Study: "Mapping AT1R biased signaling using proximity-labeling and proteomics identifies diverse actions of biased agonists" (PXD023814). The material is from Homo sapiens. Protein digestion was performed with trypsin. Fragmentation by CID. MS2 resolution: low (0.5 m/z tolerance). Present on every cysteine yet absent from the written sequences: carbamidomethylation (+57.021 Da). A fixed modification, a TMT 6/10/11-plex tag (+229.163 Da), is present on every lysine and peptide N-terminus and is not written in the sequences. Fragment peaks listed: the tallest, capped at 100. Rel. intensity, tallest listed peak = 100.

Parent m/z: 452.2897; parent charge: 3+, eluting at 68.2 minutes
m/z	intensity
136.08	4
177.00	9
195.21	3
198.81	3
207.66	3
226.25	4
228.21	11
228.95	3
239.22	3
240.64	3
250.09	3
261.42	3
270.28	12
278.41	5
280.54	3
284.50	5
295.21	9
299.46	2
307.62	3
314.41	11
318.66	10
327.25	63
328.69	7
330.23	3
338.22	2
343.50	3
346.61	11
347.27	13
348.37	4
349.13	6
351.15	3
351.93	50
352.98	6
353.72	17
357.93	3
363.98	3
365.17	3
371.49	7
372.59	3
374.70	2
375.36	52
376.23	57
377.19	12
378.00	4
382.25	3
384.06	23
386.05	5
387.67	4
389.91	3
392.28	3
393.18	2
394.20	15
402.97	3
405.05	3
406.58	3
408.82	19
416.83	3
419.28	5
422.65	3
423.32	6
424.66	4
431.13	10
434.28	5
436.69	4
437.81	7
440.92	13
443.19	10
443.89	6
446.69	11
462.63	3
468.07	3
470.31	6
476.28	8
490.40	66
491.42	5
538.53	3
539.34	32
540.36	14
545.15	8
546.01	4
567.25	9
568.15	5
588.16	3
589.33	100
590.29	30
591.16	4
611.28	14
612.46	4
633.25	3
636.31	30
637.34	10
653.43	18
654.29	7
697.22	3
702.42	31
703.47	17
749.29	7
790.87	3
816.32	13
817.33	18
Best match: FLVLNYK 99%
Chemical formula: C61[13C]8H109N11[15N]2O14; Share of listed intensity explained: 47%; Protein's organism: Homo sapiens; Precursor neutral mass: 1353.847 Da
Annotation: y1 376.23; y2 539.34; y2(2+) 270.28; y3 653.43; y3(2+) 327.25; y4(2+) 384.06; b3 589.33; b4 702.42; b4(2+) 351.93; b5(2+) 408.82; y3-17 636.31; Imm-Y 136.08; y2+i 540.36; b3+i 590.29; y3-17+i 637.34; y3+i 654.29; b4+i 703.47